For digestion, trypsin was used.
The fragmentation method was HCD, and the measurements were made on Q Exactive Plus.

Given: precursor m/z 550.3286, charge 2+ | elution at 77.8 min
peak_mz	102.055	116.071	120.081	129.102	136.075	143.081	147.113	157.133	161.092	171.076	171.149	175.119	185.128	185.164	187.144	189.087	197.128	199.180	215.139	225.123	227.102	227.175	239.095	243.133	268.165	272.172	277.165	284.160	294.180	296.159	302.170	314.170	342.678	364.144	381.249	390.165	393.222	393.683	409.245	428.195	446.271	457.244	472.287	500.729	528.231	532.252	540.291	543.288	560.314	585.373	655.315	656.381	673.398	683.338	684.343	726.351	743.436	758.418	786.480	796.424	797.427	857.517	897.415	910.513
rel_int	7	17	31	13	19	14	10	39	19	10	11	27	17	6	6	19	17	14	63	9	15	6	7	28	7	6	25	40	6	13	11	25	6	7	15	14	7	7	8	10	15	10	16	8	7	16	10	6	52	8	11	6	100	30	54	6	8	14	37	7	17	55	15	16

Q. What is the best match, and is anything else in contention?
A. ELAILNGTLR - 0.99

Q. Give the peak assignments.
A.
m/z 102.055: a1
m/z 175.119: y1
m/z 215.139: a2
m/z 225.123: b2-H2O
m/z 243.133: b2
m/z 296.159: b3-H2O
m/z 314.170: b3
m/z 409.245: b4-H2O
m/z 446.271: y4
m/z 543.288: y5-NH3
m/z 560.314: y5
m/z 673.398: y6
m/z 786.480: y7
m/z 857.517: y8
Probable co-eluting peptide: STLLPEYFK (2+), giving y1 147.113, b2 189.087, y2 294.180, b3 302.170, y3 457.244, y5 683.338, y6 796.424